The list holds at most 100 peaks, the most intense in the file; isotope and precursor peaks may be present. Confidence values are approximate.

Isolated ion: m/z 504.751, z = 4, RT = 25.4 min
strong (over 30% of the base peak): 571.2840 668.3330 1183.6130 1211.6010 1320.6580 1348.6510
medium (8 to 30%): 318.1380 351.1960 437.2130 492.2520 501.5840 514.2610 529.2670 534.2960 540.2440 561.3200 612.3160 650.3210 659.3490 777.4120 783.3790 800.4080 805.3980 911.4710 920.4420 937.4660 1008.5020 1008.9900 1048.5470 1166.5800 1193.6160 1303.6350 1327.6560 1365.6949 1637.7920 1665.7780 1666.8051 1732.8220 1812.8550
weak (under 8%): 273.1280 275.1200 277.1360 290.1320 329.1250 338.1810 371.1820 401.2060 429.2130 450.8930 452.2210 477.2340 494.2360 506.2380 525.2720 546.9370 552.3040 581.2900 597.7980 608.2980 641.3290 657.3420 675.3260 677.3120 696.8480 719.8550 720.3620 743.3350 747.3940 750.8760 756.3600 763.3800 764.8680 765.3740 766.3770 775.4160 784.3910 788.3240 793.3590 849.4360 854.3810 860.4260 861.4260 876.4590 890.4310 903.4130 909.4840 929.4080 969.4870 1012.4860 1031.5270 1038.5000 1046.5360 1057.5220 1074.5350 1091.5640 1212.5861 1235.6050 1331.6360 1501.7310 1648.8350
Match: HHRINFDKYHPGYFGK - 99%
Elemental formula: C95H130N28O22; Theoretical neutral mass: 2014.9914 Da; Explained intensity: 62%
Peak assignments: b2+ = 275.1200, internal-PGY = 318.1380, y3+ = 351.1960, b7-NH3++ = 452.2210, b12+++ = 501.5840, y4+ = 514.2610, y13+++ = 529.2670, y5+ = 571.2840, y14+++ = 581.2900, b9-NH3++ = 597.7980, b5-NH3+ = 641.3290, y6+ = 668.3330, b12-NH3++ = 743.3350, a6+ = 777.4120, b6+ = 805.3980, b7-NH3+ = 903.4130, b7+ = 920.4420, p++ = 1008.5020, p++ M+1 = 1008.9900, b8-NH3+ = 1031.5270, b8+ = 1048.5470, a9+ = 1183.6130, b9-H2O+ = 1193.6160, b9+ = 1211.6010, b9+ M+1 = 1212.5861, a10+ = 1320.6580, b10-NH3+ = 1331.6360, b10+ = 1348.6510, a13+ = 1637.7920, b13+ = 1665.7780, b13+ M+1 = 1666.8051, b14+ = 1812.8550

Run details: The sample was prepared from Homo sapiens. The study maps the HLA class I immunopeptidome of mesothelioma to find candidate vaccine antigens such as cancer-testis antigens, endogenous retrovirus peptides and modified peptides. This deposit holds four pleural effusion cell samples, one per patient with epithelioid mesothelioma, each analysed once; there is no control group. Sample conditions: material: pleural effusion cells; clinical group: epithelioid malignant pleural mesothelioma; extract: HLA class I peptides (W6/32 immunoprecipitation). The peptides were measured without protease digestion. Instrument used: Bruker Daltonics timsTOF series.